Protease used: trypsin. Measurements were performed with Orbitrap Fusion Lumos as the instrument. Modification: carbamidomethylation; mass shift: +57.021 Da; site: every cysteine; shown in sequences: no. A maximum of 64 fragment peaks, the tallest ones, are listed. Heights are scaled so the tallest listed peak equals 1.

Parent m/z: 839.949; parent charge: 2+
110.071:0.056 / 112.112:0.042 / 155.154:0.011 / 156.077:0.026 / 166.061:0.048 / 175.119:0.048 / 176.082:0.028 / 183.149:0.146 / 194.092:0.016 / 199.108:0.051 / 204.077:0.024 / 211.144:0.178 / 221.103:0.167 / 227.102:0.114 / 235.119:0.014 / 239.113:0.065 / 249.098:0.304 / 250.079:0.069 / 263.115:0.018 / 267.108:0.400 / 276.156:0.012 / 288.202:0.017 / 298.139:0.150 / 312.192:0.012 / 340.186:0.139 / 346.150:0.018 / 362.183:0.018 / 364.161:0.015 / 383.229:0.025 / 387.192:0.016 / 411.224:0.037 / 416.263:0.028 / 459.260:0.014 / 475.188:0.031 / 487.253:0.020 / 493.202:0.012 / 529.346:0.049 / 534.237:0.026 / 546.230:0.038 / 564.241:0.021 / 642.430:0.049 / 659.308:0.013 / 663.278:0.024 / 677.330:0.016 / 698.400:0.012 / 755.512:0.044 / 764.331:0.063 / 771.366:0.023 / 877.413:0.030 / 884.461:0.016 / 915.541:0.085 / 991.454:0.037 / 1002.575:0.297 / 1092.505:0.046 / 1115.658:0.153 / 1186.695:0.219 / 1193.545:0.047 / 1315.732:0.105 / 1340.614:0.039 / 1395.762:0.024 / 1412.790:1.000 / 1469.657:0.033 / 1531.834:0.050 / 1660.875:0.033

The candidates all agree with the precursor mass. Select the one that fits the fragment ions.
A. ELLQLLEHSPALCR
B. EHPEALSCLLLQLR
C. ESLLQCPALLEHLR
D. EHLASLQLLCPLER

The answer is EHPEALSCLLLQLR, option B. For the b and y ions, the match counts are 1 for A, 17 for B, 2 for C and 3 for D.

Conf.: secure, 99%
Assignments:
175.12	y1
288.20	y2
416.26	y3
529.35	y4
642.43	y5
755.51	y6
915.54	y7
1002.58	y8
1115.66	y9
1186.70	y10
1315.73	y11
1412.79	y12
267.11	b2
364.16	b3
493.20	b4
564.24	b5
677.33	b6
1395.76	y12-NH3
1531.83	y13-H2O
249.10	b2-H2O
346.15	b3-H2O
475.19	b4-H2O
546.23	b5-H2O
659.31	b6-H2O
239.11	a2
199.11	internal PE-CO
227.10	internal PE
235.12	internal HP
298.14	internal PEA
411.22	internal PEAL
110.07	Imm-H